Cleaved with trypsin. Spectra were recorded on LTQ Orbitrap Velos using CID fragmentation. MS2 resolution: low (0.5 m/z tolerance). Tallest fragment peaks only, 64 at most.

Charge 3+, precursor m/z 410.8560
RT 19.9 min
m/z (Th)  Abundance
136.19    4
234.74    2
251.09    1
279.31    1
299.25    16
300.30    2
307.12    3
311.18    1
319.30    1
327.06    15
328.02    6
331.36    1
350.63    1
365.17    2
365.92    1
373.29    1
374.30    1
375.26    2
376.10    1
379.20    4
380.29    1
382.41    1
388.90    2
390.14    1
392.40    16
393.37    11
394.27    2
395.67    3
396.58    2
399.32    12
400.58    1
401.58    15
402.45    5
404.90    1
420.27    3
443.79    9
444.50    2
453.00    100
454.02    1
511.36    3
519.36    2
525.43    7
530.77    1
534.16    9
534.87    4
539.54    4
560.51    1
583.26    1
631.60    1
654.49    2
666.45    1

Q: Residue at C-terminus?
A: R, arginine.

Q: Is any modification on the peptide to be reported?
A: Negative.

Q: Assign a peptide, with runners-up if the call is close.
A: YYSYADHGVR (0.99)

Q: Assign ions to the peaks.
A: 234.74 y4++, 453.00 y8++, 534.16 y9++, 327.06 b2, 443.79 y8-H2O++, 525.43 y9-H2O++, 299.25 a2